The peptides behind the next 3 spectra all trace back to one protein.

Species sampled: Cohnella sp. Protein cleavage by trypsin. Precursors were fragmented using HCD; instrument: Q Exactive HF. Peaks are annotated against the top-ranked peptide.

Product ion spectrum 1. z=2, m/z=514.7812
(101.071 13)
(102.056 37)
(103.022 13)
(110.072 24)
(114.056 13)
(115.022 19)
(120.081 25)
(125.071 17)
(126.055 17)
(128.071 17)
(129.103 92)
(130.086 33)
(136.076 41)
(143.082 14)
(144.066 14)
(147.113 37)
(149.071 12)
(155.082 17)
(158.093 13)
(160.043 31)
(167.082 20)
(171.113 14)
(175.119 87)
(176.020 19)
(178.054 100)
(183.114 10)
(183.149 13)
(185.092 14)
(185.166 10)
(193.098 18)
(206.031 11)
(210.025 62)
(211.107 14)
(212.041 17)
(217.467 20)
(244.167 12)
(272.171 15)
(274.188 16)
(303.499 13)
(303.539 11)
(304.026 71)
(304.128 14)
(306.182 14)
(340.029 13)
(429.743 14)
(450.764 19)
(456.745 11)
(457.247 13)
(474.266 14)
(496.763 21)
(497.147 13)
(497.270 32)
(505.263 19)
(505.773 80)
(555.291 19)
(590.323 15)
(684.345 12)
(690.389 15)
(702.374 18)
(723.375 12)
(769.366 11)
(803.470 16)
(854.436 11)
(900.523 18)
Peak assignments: 175.119 y1 +R; 274.188 y2 +V; 474.266 y4 +EA; 702.374 y6 +LD; 429.743 y7^2 +R; 555.291 b4; 854.436 b7 +EAV; 158.093 y1-NH3; 457.247 y4-NH3; 143.082 a1; 505.773 precursor-H2O^2; 101.071 imm. Q; 102.056 imm. E
Assignment: [Acetyl]-QRLDEAVR
Estimated confidence: 0.85
Next best: -

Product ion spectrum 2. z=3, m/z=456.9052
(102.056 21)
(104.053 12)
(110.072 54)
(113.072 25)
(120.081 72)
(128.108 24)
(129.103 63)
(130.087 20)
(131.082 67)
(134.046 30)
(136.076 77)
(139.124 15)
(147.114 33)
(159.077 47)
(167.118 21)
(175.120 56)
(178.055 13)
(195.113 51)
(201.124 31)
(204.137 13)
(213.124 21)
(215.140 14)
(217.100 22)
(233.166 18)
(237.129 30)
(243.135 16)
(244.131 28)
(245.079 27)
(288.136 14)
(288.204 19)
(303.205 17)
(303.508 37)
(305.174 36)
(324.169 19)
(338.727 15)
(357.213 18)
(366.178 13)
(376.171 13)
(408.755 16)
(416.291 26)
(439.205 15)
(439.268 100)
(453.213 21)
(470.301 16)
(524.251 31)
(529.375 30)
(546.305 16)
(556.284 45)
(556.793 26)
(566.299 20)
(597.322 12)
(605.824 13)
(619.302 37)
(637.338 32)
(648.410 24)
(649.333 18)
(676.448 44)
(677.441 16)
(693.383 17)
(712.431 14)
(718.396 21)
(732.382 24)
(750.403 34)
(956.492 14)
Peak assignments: 134.046 y1 +D; 376.171 y3 +LE; 619.302 y5 +DK; 732.382 y6 +L; 556.284 y9^2 +HEL; 605.824 y10^2 +V; 649.333 y11^2 +S; 159.077 b2 +AS; 524.251 b5 +VHE; 637.338 b6 +L; 750.403 b7 +L; 245.079 y2-H2O; 956.492 y8-H2O; 131.082 a2; 324.169 int SVH; 357.213 int LDK; 366.178 int VHE; 453.213 int SVHE; 470.301 int LLDK; 102.056 imm. E; 110.072 imm. H
Assignment: ASVHELLDKLED
Estimated confidence: 0.99
Next best: -

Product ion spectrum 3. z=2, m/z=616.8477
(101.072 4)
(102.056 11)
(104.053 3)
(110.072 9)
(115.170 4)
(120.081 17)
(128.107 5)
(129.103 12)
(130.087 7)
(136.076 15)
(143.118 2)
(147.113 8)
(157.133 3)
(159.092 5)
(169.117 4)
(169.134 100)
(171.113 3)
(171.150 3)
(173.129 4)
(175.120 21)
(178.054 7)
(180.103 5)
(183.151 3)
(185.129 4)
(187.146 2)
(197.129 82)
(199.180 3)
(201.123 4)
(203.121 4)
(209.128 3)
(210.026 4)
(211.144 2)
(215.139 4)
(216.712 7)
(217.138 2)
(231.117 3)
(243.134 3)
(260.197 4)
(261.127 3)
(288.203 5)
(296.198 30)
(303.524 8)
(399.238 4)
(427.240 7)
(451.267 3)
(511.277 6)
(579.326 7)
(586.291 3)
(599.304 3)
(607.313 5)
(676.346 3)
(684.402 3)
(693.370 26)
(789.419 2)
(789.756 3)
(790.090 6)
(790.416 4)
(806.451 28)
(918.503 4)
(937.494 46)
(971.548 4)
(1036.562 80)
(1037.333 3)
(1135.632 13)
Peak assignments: 175.120 y1 +R; 288.203 y2 +I; 451.267 y3 +Y; 579.326 y4 +Q; 693.370 y5 +N; 806.451 y6 +L; 937.494 y7 +M; 1036.562 y8 +V; 1135.632 y9 +V; 197.129 b2 +PV; 296.198 b3 +V; 427.240 b4 +M; 676.346 y5-NH3; 169.134 a2; 203.121 int VM-CO; 231.117 int VM; 101.072 imm. Q; 104.053 imm. M; 136.076 imm. Y
Assignment: PVVMLNQYIR
Estimated confidence: 0.99
Next best: -

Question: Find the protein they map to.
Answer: PspA/IM30 family protein (KB449_21300, A0ABT6TL28, Cohnella hashimotonis).

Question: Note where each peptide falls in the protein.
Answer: ASVHELLDKLED (13-24), PVVMLNQYIR (25-34), QRLDEAVR (59-66).

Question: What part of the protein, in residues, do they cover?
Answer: They cover 13% of the protein, 30 of its 231 residues.